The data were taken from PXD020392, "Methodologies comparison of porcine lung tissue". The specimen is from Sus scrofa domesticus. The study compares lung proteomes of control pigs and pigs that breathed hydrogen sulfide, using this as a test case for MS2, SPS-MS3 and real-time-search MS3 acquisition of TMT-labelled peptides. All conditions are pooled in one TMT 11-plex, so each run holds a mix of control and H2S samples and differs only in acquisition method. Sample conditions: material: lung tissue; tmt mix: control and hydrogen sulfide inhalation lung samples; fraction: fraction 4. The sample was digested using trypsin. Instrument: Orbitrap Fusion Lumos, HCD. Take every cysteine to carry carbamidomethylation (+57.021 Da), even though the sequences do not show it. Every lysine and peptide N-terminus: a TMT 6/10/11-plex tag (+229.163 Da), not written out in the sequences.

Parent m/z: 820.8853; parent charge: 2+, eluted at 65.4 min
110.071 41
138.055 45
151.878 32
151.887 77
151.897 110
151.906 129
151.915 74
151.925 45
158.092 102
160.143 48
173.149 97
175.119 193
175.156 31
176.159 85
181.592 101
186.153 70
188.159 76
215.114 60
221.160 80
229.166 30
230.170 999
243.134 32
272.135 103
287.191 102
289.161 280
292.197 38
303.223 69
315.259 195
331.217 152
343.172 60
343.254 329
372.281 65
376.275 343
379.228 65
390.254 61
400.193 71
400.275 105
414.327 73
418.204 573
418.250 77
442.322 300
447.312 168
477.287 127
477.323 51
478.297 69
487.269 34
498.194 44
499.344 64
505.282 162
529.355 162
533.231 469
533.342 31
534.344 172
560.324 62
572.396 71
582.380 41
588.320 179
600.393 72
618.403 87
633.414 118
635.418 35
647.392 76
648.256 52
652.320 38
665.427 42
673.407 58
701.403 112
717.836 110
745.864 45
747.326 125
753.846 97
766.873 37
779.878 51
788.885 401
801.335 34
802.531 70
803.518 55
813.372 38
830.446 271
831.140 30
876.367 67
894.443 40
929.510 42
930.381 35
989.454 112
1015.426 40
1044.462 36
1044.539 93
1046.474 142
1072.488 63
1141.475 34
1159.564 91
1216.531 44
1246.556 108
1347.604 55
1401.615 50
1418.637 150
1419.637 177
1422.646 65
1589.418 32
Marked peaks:
y(1): 175.119
y(3): 289.161
y(4): 418.204
y(5): 533.231
y(6): 648.256
y(7): 747.326
y(8): 876.367
y(9): 989.454
b(1): 331.217
b(2): 418.250
b(3): 505.282
b(4): 652.320
b(6): 894.443
y(1)-NH3: 158.092
y(2)-NH3: 215.114
y(3)-NH3: 272.135
y(4)-H2O: 400.193
y(10)-CH4SO: 1072.488
y(12)-CH4SO: 1246.556
b(3)-H2O: 487.269
b(4)-CH4SO: 588.320
b(5)-CH4SO: 701.403
b(6)-CH4SO: 830.446
b(7)-CH4SO: 929.510
b(8)-CH4SO: 1044.539
b(9)-CH4SO: 1159.564
a(1): 303.223
a(2): 390.254
a(3): 477.287
prec-CH4SO++: 788.885
tag ion: 230.170
Suggested sequence: TSSM(ox)LEVDDEGGR
Probability: 99%
Mods: oxidation on M4
Molecular formula: C62[13C]4H110N17[15N]O28S
Calculated mass: 1639.7562 Da
Precursor mass error: -0.1 ppm
Bonds covered: 11 of 12
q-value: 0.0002
Observed mass: 1639.756 Da
Residues whose order the peaks leave open: none